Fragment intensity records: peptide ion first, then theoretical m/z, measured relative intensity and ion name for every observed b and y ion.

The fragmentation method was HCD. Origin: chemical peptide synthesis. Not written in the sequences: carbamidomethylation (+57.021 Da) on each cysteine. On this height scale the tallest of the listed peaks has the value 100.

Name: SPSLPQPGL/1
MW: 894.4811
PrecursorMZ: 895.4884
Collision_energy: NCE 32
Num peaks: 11
185.092 6 b2
189.123 2 y2
272.124 11 b3
286.176 100 y3
385.208 19 b4
414.235 2 y4
482.261 4 b5
511.287 33 y5
610.320 17 b6
624.372 5 y6
764.394 1 b8

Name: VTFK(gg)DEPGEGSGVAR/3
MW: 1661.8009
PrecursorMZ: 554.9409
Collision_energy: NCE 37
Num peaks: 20
175.119 24 y1
201.123 21 b2
245.143 2 y5^2+
246.156 15 y2
345.224 7 y3
402.246 31 y4
415.212 16 y9^2+
489.278 22 y5
546.299 100 y6
559.262 1 b9^2+
590.330 1 b4
658.315 5 y12^2+
675.342 26 y7
705.357 2 b5
732.363 54 y8
829.416 80 y9
834.399 3 b6
958.459 15 y10
1073.486 25 y11
1315.624 3 y12

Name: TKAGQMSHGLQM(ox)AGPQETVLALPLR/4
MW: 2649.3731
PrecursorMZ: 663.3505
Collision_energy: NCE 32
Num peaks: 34
175.119 12 y1
193.132 3 y3^2+
230.150 8 b2
249.674 3 y4^2+
288.203 3 y2
341.734 3 y6^2+
385.256 33 y3
429.538 4 b12^3+
472.224 5 b14^3+
498.340 35 y4
506.256 1 b10^2+
547.261 4 b16^3+
569.377 67 y5
570.285 10 b11^2+
590.275 9 b17^3+
617.308 1 b6
623.958 5 b18^3+
643.803 10 b12^2+
679.321 15 b13^2+
682.461 100 y6
707.832 50 b14^2+
756.358 5 b15^2+
781.529 14 y7
788.400 4 b23^3+
820.388 19 b16^2+
841.398 3 b8
882.577 6 y8
884.909 12 b17^2+
898.420 1 b9
935.433 10 b18^2+
984.967 3 b19^2+
1011.620 4 y9
1357.635 1 b13
1414.657 3 b14

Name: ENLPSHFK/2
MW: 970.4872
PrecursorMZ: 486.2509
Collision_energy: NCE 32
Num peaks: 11
147.113 5 y1
244.093 43 b2
294.181 13 y2
308.166 21 y5^2+
357.177 3 b3
364.708 3 y6^2+
431.240 14 y3
518.272 18 y4
615.325 100 y5
728.409 14 y6
842.452 2 y7

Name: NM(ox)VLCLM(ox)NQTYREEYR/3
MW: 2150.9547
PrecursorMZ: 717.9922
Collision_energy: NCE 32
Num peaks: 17
175.119 23 y1
262.086 100 b2
338.182 45 y2
361.154 31 b3
458.220 3 y6^2+
467.225 7 y3
474.238 3 b4
508.743 2 y7^2+
572.773 2 y8^2+
596.267 5 y4
629.794 11 y9^2+
703.312 11 y10^2+
759.854 21 y11^2+
839.869 52 y12^2+
896.411 78 y13^2+
915.432 2 y6
945.945 38 y14^2+

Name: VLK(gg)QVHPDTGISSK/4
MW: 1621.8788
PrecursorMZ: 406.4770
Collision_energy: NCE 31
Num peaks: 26
147.113 42 y1
161.092 8 y3^2+
213.160 20 b2
217.634 2 y4^2+
234.145 31 y2
321.177 100 y3
378.208 3 b9^3+
390.203 3 y11^3+
402.709 17 y8^2+
434.261 13 y4
455.298 7 b3
471.238 6 y9^2+
491.282 7 y5
508.611 3 y13^3+
516.285 5 b8^2+
520.772 9 y10^2+
566.809 6 b9^2+
583.356 2 b4
584.801 3 y11^2+
592.330 6 y6
595.320 10 b10^2+
705.870 3 y12^2+
707.357 7 y7
804.410 24 y8
819.484 7 b6
941.469 3 y9

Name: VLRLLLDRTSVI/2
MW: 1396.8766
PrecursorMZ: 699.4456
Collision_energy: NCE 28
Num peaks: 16
132.102 7 y1
213.160 6 b2
231.170 7 y2
369.261 25 b3
482.345 5 b4
490.324 16 b8^2+
540.848 7 b9^2+
575.351 100 y5
584.364 19 b10^2+
593.369 14 y10^2+
633.898 41 b11^2+
708.513 9 b6
803.462 20 y7
823.540 80 b7
916.546 15 y8
1029.630 27 y9

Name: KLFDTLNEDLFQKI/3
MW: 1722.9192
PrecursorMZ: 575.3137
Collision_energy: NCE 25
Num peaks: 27
132.102 23 y1
242.186 16 b2
260.197 68 y2
268.166 15 y4^2+
324.708 11 y5^2+
388.255 29 y3
389.255 21 b3
416.732 6 b7^2+
481.253 15 b8^2+
503.764 7 y8^2+
504.282 23 b4
535.324 100 y4
538.767 18 b9^2+
595.309 10 b10^2+
605.329 79 b5
648.408 44 y5
718.413 67 b6
763.435 49 y6
798.419 5 y13^2+
832.456 27 b7
892.477 32 y7
961.499 10 b8
1006.520 35 y8
1076.526 50 b9
1189.610 18 b10
1336.678 6 b11
1464.737 6 b12

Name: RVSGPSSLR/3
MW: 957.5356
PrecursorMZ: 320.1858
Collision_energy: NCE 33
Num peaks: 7
175.119 71 y1
256.177 10 b2
288.203 16 y2
343.209 15 b3
375.235 22 y3
400.230 100 b4
462.267 60 y4